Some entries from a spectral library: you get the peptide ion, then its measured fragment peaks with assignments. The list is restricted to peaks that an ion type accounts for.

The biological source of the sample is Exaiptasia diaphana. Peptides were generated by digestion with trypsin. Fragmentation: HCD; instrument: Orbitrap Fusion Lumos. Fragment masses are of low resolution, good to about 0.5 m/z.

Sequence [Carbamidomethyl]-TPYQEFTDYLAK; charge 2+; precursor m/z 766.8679
120.10 ... 51 (Imm-F)
136.04 ... 100 (Imm-Y)
147.07 ... 28 (y1)
159.04 ... 39 (b1)
218.12 ... 23 (y2)
228.12 ... 23 (a2)
256.10 ... 23 (b2)
494.22 ... 21 (y4)
547.21 ... 17 (b4)
676.19 ... 17 (b5)
857.29 ... 30 (y7)
858.28 ... 19 (y7+i)
906.32 ... 17 (b7-18)
986.34 ... 48 (y8)
987.31 ... 27 (y8+i)
1039.39 ... 21 (b8)
1097.42 ... 18 (y9-17)
1114.40 ... 29 (y9)
1277.45 ... 17 (y10)
Estimated probability: 85%